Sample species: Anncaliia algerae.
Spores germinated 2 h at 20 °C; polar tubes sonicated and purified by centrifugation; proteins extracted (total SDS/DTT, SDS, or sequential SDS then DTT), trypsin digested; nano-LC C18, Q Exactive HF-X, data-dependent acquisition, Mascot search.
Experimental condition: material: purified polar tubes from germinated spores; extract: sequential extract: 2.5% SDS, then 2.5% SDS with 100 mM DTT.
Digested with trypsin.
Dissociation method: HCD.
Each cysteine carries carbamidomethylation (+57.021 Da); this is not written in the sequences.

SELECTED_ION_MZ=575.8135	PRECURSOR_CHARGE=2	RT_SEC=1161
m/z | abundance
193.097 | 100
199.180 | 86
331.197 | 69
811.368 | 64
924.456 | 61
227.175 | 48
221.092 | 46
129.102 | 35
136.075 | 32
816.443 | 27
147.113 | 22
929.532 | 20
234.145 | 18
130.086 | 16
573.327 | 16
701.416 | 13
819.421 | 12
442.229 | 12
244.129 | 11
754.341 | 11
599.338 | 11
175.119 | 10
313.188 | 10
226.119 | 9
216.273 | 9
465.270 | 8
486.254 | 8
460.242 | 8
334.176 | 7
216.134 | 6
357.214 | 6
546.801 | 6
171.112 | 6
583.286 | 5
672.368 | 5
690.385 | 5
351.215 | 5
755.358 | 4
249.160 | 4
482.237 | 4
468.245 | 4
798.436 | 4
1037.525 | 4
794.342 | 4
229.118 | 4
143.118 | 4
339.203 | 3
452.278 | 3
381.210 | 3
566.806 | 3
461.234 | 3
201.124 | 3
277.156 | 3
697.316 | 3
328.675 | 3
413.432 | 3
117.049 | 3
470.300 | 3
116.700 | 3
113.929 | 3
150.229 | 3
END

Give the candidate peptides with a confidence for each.
LLLGGNTSGYR (0.99)

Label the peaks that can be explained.
mz,ion
199.18,a2
811.37,y8
924.46,y9
227.18,b2
136.08,imm(Y)
754.34,y7
175.12,y1
583.29,y5
482.24,y4
1037.53,y10
794.34,y8-NH3
566.81,p-H2O 2+
697.32,y6
Likely interfering peptide: GYLDKLEPSK (2+), giving y1 147.11, b2 221.09, y2 234.15, y3 331.20, b3 334.18, y4 460.24, y5 573.33, b6 690.39, y6 701.42, y7 816.44, b7 819.42, y8 929.53